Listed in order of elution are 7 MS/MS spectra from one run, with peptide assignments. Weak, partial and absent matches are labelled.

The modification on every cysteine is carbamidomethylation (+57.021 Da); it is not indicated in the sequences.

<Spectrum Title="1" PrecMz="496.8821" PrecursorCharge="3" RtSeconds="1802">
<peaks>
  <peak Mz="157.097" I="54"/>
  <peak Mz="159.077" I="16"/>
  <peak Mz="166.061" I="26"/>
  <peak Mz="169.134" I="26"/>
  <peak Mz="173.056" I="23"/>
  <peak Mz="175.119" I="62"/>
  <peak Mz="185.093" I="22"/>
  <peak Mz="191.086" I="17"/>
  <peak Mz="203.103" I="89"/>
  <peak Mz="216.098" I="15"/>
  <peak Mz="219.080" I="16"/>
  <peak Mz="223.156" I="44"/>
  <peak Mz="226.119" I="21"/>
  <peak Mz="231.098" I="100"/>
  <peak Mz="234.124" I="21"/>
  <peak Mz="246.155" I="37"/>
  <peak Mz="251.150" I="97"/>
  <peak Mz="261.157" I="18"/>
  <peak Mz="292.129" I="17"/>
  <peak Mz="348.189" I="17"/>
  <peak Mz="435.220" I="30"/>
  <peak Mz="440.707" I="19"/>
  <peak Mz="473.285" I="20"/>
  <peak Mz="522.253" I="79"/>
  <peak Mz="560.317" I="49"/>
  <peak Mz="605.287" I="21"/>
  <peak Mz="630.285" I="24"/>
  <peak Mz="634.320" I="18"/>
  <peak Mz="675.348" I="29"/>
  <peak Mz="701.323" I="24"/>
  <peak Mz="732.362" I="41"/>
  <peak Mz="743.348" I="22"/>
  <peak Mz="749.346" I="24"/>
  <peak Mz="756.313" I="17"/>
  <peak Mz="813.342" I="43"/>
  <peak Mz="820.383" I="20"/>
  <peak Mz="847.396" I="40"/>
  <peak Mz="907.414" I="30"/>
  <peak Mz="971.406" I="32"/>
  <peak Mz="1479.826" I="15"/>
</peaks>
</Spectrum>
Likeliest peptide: GVTEMSAGSM(ox)SSSNK
Assignment confidence: 0.99
Fragment assignments:
  261.157 y(2)
  348.189 y(3)
  435.220 y(4)
  522.253 y(5)
  756.313 y(7)
  813.342 y(8)
  971.406 y(10)
  157.097 b(2)
  605.287 y(6)-CH4SO
  749.346 y(8)-CH4SO
  820.383 y(9)-CH4SO
  907.414 y(10)-CH4SO
  216.098 internal SAG

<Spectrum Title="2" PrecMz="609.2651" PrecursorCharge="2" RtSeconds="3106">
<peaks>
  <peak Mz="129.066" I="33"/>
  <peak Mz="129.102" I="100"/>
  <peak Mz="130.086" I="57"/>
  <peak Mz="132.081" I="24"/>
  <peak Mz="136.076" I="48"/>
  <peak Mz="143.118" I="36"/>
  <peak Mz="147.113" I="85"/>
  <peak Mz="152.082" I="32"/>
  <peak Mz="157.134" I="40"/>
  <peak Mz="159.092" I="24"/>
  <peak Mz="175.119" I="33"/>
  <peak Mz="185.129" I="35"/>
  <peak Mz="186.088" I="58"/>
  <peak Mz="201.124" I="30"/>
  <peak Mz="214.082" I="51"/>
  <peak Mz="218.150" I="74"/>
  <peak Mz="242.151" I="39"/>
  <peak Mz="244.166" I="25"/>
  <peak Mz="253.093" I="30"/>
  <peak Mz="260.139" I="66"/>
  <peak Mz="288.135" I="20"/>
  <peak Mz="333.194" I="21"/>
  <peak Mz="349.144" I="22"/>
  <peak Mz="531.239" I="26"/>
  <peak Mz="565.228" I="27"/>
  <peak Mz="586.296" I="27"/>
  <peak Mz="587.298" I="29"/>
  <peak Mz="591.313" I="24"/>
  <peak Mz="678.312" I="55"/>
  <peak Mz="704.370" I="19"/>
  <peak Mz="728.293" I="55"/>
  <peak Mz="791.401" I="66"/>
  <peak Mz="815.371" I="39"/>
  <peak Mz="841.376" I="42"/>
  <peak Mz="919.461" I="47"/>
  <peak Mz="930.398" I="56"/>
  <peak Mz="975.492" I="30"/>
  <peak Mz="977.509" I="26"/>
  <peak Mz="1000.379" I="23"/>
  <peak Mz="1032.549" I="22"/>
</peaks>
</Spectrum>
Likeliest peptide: TWDHFTD(-h2o)DAK
Assignment confidence: 0.40
Not ruled out: TWDHFT(-h2o)DDAK, probability 0.30; TWDHFTDD(-h2o)AK, probability 0.20
Localization is not certain.
Fragment assignments under the best match:
  147.113 y(1)
  218.150 y(2)
  531.239 y(5)
  678.312 y(6)
  815.371 y(7)
  930.398 y(8)
  288.135 b(2)
  1000.379 b(8)
  129.102 y(1)-H2O
  130.086 y(1)-NH3
  201.124 y(2)-NH3
  260.139 a(2)
  159.092 imm. W

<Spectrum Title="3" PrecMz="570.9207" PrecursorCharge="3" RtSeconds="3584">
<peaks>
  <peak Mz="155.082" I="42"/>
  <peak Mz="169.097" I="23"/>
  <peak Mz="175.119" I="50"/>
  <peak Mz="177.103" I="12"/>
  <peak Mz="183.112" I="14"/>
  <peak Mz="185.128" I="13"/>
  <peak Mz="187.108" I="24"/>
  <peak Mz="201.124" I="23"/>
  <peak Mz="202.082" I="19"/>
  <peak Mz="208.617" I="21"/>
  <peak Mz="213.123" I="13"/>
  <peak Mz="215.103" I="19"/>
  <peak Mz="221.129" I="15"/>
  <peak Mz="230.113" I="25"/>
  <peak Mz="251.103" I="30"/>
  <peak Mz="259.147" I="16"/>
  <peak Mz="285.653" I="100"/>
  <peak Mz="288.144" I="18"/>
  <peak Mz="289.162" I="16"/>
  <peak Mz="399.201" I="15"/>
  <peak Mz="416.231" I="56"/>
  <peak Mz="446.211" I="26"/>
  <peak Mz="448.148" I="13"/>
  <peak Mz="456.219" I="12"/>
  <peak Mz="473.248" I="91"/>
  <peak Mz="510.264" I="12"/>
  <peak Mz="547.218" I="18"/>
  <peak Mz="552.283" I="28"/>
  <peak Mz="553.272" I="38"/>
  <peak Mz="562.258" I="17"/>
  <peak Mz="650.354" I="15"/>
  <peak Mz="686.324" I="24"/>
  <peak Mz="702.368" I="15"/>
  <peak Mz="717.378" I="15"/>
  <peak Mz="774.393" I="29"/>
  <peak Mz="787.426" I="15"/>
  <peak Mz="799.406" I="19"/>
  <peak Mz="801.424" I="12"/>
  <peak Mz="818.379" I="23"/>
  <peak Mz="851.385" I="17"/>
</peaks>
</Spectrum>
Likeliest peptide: VDSNMQCTGFPGPGSR with an M+1 precursor
Assignment confidence: 0.99
Fragment assignments:
  175.119 y(1)
  416.231 y(4)
  208.617 y(4)++
  473.248 y(5)
  285.653 y(6)++
  717.378 y(7)
  774.393 y(8)
  215.103 b(2)
  547.218 b(5)
  399.201 y(4)-NH3
  456.219 y(5)-NH3
  552.283 y(6)-H2O
  553.272 y(6)-NH3
  187.108 a(2)
  155.082 internal PG
  202.082 internal SN
  448.148 internal DSNM

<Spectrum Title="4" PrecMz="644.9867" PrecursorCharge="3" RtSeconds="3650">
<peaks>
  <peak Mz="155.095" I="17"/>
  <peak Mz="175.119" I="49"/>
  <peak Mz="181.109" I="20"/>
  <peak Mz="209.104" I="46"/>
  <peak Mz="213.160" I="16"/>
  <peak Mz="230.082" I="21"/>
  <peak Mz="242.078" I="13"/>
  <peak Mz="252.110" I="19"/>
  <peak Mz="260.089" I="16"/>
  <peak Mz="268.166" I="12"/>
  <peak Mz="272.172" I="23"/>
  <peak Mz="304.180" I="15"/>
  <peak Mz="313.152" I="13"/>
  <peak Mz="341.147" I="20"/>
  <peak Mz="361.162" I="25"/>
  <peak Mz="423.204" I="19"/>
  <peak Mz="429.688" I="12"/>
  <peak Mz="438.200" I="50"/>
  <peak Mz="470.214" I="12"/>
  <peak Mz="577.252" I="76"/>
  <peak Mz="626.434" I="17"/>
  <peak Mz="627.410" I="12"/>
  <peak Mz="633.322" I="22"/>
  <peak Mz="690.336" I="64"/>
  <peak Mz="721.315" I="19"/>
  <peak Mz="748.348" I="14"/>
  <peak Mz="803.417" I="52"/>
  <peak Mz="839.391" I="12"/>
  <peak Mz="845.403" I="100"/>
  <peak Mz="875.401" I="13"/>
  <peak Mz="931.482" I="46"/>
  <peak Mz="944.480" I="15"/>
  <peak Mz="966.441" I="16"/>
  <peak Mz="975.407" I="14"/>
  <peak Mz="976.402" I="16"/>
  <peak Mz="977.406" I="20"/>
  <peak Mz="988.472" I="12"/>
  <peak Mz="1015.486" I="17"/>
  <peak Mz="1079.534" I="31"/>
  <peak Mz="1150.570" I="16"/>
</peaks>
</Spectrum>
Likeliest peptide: NHAFHNPGLVPDEELSR with an M+1 precursor
Assignment confidence: 0.99
Fragment assignments:
  175.119 y(1)
  633.322 y(5)
  748.348 y(6)
  845.403 y(7)
  423.204 y(7)++
  252.110 b(2)
  470.214 b(4)
  721.315 b(6)
  361.162 b(6)++
  438.200 b(8)++
  988.472 b(9)
  429.688 b(8)-NH3++
  268.166 internal PGL

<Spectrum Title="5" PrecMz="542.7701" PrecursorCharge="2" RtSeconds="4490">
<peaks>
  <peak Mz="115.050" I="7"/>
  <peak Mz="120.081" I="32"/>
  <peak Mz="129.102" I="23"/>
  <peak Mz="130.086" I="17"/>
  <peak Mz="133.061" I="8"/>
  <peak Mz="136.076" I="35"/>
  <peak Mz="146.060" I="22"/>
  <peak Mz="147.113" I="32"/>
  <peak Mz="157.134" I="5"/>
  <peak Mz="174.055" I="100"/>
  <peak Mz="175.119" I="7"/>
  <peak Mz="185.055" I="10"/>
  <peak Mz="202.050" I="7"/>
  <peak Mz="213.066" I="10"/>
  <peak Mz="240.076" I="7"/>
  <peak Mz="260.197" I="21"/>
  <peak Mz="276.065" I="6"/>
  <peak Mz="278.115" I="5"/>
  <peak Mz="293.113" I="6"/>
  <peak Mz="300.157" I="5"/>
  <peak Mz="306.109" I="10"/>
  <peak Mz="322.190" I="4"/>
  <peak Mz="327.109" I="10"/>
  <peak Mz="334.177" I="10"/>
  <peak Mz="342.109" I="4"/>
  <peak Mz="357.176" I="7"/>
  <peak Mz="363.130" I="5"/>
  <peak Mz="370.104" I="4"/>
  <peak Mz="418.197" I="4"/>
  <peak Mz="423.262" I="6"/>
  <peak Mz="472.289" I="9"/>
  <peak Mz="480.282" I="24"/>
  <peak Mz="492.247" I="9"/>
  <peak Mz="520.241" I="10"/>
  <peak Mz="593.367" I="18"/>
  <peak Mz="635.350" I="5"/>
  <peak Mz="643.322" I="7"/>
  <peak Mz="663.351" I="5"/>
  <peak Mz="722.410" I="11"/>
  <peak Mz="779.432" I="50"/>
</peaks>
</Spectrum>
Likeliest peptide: SW(diox)GELGYIK
Assignment confidence: 0.90
Fragment assignments:
  147.113 y(1)
  260.197 y(2)
  423.262 y(3)
  480.282 y(4)
  593.367 y(5)
  722.410 y(6)
  779.432 y(7)
  306.109 b(2)
  363.130 b(3)
  129.102 y(1)-H2O
  130.086 y(1)-NH3
  278.115 a(2)
  300.157 internal GEL
  334.177 internal LGY
  357.176 internal GELG
  136.076 imm. Y

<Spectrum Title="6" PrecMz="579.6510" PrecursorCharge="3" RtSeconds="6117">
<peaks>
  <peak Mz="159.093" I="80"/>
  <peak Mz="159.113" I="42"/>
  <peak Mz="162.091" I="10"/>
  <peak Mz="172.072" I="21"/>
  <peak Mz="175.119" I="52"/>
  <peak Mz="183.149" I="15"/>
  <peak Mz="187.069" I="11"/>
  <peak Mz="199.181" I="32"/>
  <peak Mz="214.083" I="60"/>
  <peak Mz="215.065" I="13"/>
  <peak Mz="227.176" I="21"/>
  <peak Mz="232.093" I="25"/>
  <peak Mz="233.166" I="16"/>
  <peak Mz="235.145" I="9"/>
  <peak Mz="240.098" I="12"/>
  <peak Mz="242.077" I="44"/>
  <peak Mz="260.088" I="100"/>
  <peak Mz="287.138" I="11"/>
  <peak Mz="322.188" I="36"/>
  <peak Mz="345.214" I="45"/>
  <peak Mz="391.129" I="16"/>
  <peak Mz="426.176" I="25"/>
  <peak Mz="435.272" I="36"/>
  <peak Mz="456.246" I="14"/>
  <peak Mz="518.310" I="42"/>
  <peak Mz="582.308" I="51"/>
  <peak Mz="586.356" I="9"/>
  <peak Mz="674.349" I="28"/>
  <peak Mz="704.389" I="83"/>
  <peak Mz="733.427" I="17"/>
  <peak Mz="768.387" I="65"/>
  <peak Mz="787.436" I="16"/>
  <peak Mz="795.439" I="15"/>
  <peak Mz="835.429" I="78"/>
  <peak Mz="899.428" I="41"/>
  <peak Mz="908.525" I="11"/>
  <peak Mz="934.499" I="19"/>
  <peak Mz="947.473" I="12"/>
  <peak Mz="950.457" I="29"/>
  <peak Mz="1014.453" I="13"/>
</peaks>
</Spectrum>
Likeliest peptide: SVYVLEHLATFTVTR with an M+1 precursor
Assignment confidence: 0.50
Fragment assignments:
  175.119 y(1)
  795.439 y(7)
  908.525 y(8)
  159.113 a(2)

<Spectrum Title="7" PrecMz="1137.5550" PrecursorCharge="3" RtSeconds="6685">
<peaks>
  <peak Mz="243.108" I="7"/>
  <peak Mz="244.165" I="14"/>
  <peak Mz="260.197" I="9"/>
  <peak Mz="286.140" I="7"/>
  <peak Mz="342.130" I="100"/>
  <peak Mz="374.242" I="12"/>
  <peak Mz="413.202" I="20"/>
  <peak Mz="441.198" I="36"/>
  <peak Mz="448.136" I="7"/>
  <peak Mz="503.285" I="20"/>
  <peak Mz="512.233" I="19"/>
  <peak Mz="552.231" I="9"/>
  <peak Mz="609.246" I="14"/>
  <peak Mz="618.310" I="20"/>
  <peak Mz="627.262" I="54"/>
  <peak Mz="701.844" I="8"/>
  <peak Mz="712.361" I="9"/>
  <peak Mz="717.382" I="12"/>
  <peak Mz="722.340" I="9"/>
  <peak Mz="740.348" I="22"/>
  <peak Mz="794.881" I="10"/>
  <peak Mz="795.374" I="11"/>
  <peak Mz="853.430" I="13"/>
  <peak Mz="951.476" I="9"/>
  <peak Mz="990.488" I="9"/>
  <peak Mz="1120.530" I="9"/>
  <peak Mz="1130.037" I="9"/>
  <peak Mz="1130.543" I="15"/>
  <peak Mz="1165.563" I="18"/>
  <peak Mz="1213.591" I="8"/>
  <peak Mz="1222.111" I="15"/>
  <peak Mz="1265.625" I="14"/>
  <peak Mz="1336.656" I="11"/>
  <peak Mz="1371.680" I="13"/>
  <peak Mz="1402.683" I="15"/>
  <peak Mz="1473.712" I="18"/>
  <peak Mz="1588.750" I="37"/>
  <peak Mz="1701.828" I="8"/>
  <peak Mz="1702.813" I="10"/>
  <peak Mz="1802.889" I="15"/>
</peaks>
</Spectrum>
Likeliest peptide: EVPEDVADILANQDVTIN(deam)AHQFCIVDENLK
Assignment confidence: 0.98
Fragment assignments:
  260.197 y(2)
  374.242 y(3)
  503.285 y(4)
  618.310 y(5)
  717.382 y(6)
  990.488 y(8)
  1265.625 y(10)
  1402.683 y(11)
  701.844 y(11)++
  1473.712 y(12)
  1588.750 y(13)
  794.881 y(13)++
  1701.828 y(14)
  1802.889 y(15)
  951.476 y(16)++
  1130.037 y(19)++
  1165.563 y(20)++
  1222.111 y(21)++
  1371.680 y(24)++
  740.348 b(7)
  1120.530 y(9)-NH3
  1213.591 y(21)-NH3++
  552.231 b(5)-H2O
  722.340 b(7)-H2O
  243.108 internal NQ
  286.140 internal DVA
  342.130 internal PED
  441.198 internal VPED
  512.233 internal PEDVA
  627.262 internal PEDVAD
  1130.543 y(19)++ isotope

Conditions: Organism(s): Bombyx mori. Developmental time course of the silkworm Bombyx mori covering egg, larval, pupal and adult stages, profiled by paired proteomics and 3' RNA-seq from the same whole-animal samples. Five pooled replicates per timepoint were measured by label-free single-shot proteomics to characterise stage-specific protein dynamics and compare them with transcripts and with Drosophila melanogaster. Recorded for this sample: material: whole animal; time: egg, freshly laid (white); stage: egg. Digestion was done with trypsin. Run on Orbitrap Exploris 480, fragmented with HCD.